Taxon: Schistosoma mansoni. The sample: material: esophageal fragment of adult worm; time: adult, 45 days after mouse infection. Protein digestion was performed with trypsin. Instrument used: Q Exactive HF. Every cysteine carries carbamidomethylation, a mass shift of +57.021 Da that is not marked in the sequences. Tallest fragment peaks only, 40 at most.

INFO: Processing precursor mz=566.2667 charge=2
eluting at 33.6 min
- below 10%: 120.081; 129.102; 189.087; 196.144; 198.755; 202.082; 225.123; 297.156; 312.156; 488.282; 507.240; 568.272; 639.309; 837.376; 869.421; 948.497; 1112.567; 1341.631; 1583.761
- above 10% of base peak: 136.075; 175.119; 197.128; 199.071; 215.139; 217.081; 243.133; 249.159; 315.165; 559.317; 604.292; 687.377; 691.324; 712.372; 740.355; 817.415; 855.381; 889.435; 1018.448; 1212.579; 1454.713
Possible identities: {"LYDTAYTER": "very strong, 99%"}
Mods: none; Calculated monoisotopic mass: 1130.5244 Da; Mass error: -4.9 ppm; Explained intensity: 28%; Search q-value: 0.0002; Observed mass: 1130.519 Da
Peak labels: 136.075 (Imm-Y), 175.119 (y1), 249.159 (a2), 568.272 (y4), 639.309 (y5), 740.355 (y6), 837.376 (y7-H2O), 855.381 (y7), 1018.448 (y8)
Another precursor seems to contribute: LELECSPRPPNSAAR (3+), giving 243.133 (b2), 712.372 (y7), 1341.631 (y12), 1454.713 (y13), 1583.761 (y14)